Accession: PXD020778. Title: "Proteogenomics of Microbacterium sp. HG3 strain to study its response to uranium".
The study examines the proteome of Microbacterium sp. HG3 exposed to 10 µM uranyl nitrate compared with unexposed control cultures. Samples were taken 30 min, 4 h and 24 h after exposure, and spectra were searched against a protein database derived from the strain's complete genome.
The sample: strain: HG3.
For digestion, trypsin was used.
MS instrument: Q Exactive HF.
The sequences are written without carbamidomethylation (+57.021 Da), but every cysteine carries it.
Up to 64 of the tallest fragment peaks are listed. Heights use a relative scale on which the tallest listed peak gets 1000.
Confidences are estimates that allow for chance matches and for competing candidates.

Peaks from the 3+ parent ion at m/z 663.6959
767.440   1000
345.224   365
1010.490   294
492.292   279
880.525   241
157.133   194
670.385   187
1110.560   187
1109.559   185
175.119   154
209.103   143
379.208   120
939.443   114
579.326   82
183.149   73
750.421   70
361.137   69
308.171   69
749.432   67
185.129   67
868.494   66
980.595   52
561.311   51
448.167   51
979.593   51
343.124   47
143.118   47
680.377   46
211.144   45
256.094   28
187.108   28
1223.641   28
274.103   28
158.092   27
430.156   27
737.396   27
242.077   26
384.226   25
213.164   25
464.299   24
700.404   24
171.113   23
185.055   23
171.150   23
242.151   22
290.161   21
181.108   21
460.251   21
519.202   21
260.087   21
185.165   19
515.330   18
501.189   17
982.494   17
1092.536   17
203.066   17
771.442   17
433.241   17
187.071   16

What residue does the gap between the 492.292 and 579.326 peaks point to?
Difference 87.034, in line with serine (S) (residue mass 87.032).

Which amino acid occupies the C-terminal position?
R, that is, arginine.

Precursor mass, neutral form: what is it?
Neutral mass = 3 × (m/z − 1.00728) = 1988.066 Da.

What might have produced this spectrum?
HAVAISTGSDAVIPPIDGLR
Confidence: very strong, 99%
Alternative assignments: none in contention

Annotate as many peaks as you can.
143.118,internal-AV-CO
157.133,internal-AI-CO
158.092,y1-NH3
171.113,internal-AV
175.119,y1
181.108,a2
183.149,internal-IP-CO
185.055,internal-SD-H2O
185.129,internal-AI
187.071,internal-DA
203.066,internal-SD
209.103,b2
211.144,internal-IP
242.077,internal-GSD-H2O
242.151,internal-AVA
256.094,internal-SDA-H2O
260.087,internal-GSD
274.103,internal-SDA
308.171,b3
345.224,y3
361.137,internal-TGSD
379.208,b4
384.226,y7 2+
460.251,y4
464.299,a5
492.292,b5
561.311,b6-H2O
579.326,b6
670.385,y6
680.377,b7
737.396,b8
749.432,y7-H2O
750.421,y7-NH3
767.440,y7
880.525,y8
939.443,b10
979.593,y9
980.595,y9 M+1
982.494,a11
1010.490,b11
1109.559,b12
1110.560,b12 M+1